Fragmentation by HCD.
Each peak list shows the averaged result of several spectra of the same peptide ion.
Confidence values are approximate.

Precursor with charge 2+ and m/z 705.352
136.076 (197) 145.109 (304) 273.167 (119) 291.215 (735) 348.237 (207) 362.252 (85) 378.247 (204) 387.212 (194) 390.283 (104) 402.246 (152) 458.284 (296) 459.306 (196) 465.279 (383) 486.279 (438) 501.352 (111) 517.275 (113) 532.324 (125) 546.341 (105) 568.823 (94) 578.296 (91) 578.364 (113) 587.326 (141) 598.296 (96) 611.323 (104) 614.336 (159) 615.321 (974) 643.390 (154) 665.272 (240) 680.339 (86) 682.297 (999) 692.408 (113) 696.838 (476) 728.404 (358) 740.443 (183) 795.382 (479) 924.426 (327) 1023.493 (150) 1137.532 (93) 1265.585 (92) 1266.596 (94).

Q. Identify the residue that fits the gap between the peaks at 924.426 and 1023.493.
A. Observed difference: 99.067. Matching residue: valine (V). Residue mass: 99.068.

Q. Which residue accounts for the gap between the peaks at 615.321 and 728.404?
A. Measured gap 113.083 versus residue mass 113.084: a match to leucine or isoleucine (L/I).

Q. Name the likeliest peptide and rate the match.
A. [iTRAQ4plex]-QNVELPYSC[Carbamidomethyl]R
P(correct): 99%

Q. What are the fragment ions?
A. 682.30 (y5), 795.38 (y6), 924.43 (y7), 1023.49 (y8), 1137.53 (y9), 273.17 (b1), 387.21 (b2), 486.28 (b3), 615.32 (b4), 728.40 (b5), 665.27 (y5-NH3), 598.30 (b4-NH3), 458.28 (a3), 587.33 (a4), 696.84 (precursor-NH3 2+), 136.08 (immonium Y), 145.11 (cleaved tag)

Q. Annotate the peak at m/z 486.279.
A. m/z 486.279 is assigned as b3, that is, the first 3 residues (QNV), charge 1+.

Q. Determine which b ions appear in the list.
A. b1, b2, b3, b4 and b5.